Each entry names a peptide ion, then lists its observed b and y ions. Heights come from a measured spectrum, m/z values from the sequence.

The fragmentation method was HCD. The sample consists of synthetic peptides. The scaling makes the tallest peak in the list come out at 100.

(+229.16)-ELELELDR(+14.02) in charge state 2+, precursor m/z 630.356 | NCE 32
189.135  100% [y1],
304.162  2% [y2],
359.213  24% [b1],
417.246  20% [y3],
472.297  9% [b2],
546.288  3% [y4],
601.339  25% [b3],
659.372  11% [y5],
714.424  12% [b4],
788.415  5% [y6],
843.466  22% [b5],
901.499  9% [y7],
956.550  6% [b6],
1071.577  27% [b7]

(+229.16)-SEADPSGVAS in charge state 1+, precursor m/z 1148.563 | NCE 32
317.202  3% [b1],
446.245  8% [b2],
517.282  9% [b3],
632.309  100% [b4],
729.362  2% [b5],
816.394  4% [b6],
873.415  12% [b7],
972.484  16% [b8],
1043.521  10% [b9]

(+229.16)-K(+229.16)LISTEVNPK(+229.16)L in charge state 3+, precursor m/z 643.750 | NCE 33
293.710  11% [y3^2],
294.218  11% [b1^2],
350.760  17% [b2^2],
407.302  42% [b3^2],
450.818  19% [b4^2],
489.360  6% [y2],
501.342  16% [b5^2],
565.863  100% [b6^2],
586.413  76% [y3],
587.428  20% [b1],
615.397  71% [b7^2],
671.911  6% [y10^2],
672.419  76% [b8^2],
700.456  43% [y4],
720.945  1% [b9^2],
799.524  13% [y5],
813.596  2% [b3],
900.628  1% [b4],
928.567  4% [y6],
1029.614  4% [y7],
1116.646  11% [y8],
1130.719  6% [b6],
1229.787  5% [b7],
1342.814  1% [y10],
1343.830  5% [b8]

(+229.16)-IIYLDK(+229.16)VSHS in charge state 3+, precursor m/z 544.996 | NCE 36
106.050  1% [y1],
243.109  32% [y2],
330.141  16% [y3],
343.254  16% [b1],
393.737  7% [y5^2],
429.209  3% [y4],
451.251  3% [y6^2],
456.338  23% [b2],
602.889  81% [b6^2],
619.402  28% [b3],
652.423  61% [b7^2],
695.939  100% [b8^2],
732.486  5% [b4],
847.513  15% [b5],
901.494  4% [y6]

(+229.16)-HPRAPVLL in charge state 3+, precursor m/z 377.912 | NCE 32
132.102  28% [y1],
184.118  2% [b1^2],
245.186  7% [y2],
310.695  11% [b3^2],
346.214  16% [b4^2],
367.229  10% [b1],
394.740  28% [b5^2],
444.274  100% [b6^2],
500.816  20% [b7^2],
887.541  8% [b6]

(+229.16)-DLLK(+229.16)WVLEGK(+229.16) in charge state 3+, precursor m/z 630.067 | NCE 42
345.197  92% [b1],
376.276  25% [y1],
433.297  100% [y2],
458.281  63% [b2],
464.815  96% [b4^2],
557.855  88% [b5^2],
562.340  68% [y3],
571.365  44% [b3],
607.389  56% [b6^2],
659.418  16% [y7^2],
663.931  22% [b7^2],
675.424  87% [y4],
715.960  11% [y8^2],
728.452  15% [b8^2],
756.963  4% [b9^2],
772.502  28% [y9^2],
774.492  49% [y5],
928.623  10% [b4],
960.572  34% [y6],
1114.703  5% [b5],
1213.771  5% [b6]